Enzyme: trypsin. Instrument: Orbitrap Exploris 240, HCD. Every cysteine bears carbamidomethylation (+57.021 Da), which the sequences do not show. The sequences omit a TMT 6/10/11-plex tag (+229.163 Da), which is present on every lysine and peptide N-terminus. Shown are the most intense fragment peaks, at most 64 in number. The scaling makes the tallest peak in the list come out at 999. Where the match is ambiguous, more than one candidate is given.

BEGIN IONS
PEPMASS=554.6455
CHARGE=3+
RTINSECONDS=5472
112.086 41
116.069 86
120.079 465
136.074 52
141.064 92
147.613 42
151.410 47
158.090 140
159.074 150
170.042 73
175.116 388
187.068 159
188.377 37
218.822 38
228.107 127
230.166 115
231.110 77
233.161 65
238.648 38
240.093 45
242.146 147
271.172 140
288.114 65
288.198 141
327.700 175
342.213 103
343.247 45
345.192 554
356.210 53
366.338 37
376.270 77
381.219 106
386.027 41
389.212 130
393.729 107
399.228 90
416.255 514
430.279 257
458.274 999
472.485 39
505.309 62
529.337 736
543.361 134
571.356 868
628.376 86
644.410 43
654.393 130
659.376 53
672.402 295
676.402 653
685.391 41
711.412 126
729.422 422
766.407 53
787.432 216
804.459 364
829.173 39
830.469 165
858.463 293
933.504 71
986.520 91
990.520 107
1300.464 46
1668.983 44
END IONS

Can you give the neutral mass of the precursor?
With 1.00728 as the proton mass, (m/z − 1.00728) × 3 = 1660.915 Da.

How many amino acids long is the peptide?
Peptide length = 12 residues.

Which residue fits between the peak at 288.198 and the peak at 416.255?
Between the peaks lies a gap of 128.057, matching glutamine (Q), for which the residue mass is 128.059.

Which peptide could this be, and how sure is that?
1. DLLTGEQFIQLR (0.99)

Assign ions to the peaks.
{"b(2)": 458.27, "b(3)": 571.36, "y(4)": 529.34, "y(5)": 676.40, "b(1)": 345.19, "y(3)": 416.26, "imm. F": 120.08, "b(5)": 729.42, "y(1)": 175.12, "y(6)": 804.46, "b(4)": 672.40, "b(6)": 858.46, "a(2)": 430.28, "y(6)-NH3": 787.43, "a(6)": 830.47, "internal GE": 187.07, "internal TG": 159.07, "internal IQ": 242.15, "y(2)": 288.20, "y(1)-NH3": 158.09, "y(2)-NH3": 271.17, "a(3)": 543.36, "internal QFI": 389.21, "b(4)-H2O": 654.39, "b(5)-H2O": 711.41, "intact tag": 230.17, "y(8)": 990.52, "internal TG-H2O": 141.06, "b(7)": 986.52, "y(3)-NH3": 399.23, "y(7)": 933.50, "internal TGE": 288.11, "y(11) 2+": 659.38, "a(4)": 644.41, "imm. R-NH3": 112.09}

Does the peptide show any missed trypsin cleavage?
Missed cleavages: none.

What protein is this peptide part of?
Pre-mRNA-processing factor 39 (Prpf39, Q8K2Z2), residues 256 to 267.

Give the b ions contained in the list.
b1, b2, b3, b4, b5, b6 and b7.